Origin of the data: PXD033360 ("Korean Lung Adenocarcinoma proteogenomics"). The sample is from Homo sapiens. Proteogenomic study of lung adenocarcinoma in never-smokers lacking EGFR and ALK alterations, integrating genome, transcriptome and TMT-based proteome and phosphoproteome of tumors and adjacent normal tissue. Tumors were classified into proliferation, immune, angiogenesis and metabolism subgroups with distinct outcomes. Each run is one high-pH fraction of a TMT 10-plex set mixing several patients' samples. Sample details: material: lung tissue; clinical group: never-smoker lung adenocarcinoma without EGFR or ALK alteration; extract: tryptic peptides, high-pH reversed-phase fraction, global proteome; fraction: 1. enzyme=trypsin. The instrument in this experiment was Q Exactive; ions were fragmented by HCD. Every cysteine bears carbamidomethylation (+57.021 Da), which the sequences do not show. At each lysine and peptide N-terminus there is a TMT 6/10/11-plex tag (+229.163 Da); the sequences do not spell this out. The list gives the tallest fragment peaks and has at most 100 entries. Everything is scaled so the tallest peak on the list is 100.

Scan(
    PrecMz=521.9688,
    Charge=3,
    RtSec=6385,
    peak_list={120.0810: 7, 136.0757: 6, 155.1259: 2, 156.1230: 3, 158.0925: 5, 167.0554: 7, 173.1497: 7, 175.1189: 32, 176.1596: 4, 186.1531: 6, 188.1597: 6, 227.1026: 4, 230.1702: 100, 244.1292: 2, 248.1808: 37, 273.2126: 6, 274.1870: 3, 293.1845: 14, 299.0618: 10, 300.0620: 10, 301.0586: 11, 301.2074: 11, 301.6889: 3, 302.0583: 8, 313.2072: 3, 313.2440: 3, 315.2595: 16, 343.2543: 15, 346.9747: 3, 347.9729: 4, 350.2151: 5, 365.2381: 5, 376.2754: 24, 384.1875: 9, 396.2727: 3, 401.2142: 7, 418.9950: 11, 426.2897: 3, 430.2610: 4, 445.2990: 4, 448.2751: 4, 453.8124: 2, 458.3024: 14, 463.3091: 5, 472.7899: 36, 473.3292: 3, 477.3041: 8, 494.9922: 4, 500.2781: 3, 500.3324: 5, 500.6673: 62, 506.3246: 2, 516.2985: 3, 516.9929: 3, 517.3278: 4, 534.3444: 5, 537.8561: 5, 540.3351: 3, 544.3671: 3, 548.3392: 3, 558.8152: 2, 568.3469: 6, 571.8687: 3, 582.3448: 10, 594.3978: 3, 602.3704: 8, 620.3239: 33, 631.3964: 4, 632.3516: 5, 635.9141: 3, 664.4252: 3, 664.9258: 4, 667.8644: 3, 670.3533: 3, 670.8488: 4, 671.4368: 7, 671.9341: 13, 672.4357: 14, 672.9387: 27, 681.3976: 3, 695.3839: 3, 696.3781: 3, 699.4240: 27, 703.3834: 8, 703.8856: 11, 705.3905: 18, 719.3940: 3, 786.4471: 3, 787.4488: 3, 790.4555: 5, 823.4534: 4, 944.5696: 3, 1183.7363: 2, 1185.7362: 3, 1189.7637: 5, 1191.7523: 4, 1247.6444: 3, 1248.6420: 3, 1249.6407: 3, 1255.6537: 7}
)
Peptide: AFGDVSKPER
Probability: 0.98
Calculated monoisotopic mass: 1562.8822 Da | Error: +1.5 ppm | Matched intensity: 33% | Bond coverage: 6 of 9 | Protein match: Endoplasmic reticulum resident protein 44 (ERP44, Q9BS26)
Assigned peaks: 175.1189 y1 +R | 401.2142 y3 +PE | 944.5696 y6 +VSK | 472.7899 y6^2 | 558.8152 y8^2 +GD | 632.3516 y9^2 +F | 301.2074 b1 +A | 448.2751 b2 +F | 620.3239 b4 +GD | 719.3940 b5 +V | 582.3448 b7^2 +SK | 158.0925 y1-NH3 | 384.1875 y3-NH3 | 430.2610 b2-H2O | 273.2126 a1 | 477.3041 a3 | 544.3671 int(VSK) | 120.0810 imm F | 230.1702 cleaved tag